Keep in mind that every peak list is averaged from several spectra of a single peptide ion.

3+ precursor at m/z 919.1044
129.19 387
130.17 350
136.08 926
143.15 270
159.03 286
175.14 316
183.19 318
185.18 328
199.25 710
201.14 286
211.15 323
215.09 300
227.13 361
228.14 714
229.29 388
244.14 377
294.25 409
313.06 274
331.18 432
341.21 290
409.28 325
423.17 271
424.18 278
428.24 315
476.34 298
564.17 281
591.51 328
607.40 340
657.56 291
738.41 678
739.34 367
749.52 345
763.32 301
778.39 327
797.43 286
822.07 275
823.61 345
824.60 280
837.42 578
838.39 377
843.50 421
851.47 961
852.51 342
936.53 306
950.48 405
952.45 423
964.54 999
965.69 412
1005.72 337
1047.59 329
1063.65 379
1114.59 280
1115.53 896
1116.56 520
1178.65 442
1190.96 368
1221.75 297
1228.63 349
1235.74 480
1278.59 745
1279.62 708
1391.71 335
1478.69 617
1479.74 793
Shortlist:
1. RSYDTDLIVDGYEDYITEAIEFK 99%
Modifications: none
Theoretical neutral mass: 2754.2912 Da
Bonds covered: 14 of 22
Stretches of unproven order: R1-S2, Y3-D6, Y12-E13, T17-E18, A19-I20, F22-K23
Fragment annotation:
129.19 387 = a1 or y1-H2O
130.17 350 = n/a
136.08 926 = imm(Y)
143.15 270 = n/a
159.03 286 = n/a
175.14 316 = n/a
183.19 318 = n/a
185.18 328 = n/a
199.25 710 = n/a
201.14 286 = n/a
211.15 323 = n/a
215.09 300 = n/a
227.13 361 = n/a
228.14 714 = n/a
229.29 388 = n/a
244.14 377 = b2
294.25 409 = y2
313.06 274 = n/a
331.18 432 = n/a
341.21 290 = n/a
409.28 325 = n/a
423.17 271 = y3
424.18 278 = n/a
428.24 315 = n/a
476.34 298 = n/a
564.17 281 = n/a
591.51 328 = n/a
607.40 340 = y5
657.56 291 = n/a
738.41 678 = b6
739.34 367 = b6 M+1
749.52 345 = n/a
763.32 301 = n/a
778.39 327 = n/a
797.43 286 = n/a
822.07 275 = b14++
823.61 345 = n/a
824.60 280 = n/a
837.42 578 = y7
838.39 377 = y7 M+1
843.50 421 = n/a
851.47 961 = b7
852.51 342 = b7 M+1
936.53 306 = n/a
950.48 405 = y8
952.45 423 = n/a
964.54 999 = b8
965.69 412 = b8 M+1
1005.72 337 = n/a
1047.59 329 = n/a
1063.65 379 = b9
1114.59 280 = n/a
1115.53 896 = n/a
1116.56 520 = n/a
1178.65 442 = b10
1190.96 368 = n/a
1221.75 297 = n/a
1228.63 349 = y10
1235.74 480 = b11
1278.59 745 = n/a
1279.62 708 = n/a
1391.71 335 = n/a
1478.69 617 = n/a
1479.74 793 = n/a

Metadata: Biological source: Zea mays. MS/MS fragmentation: HCD. Fragment m/z values are accurate only to about 0.5.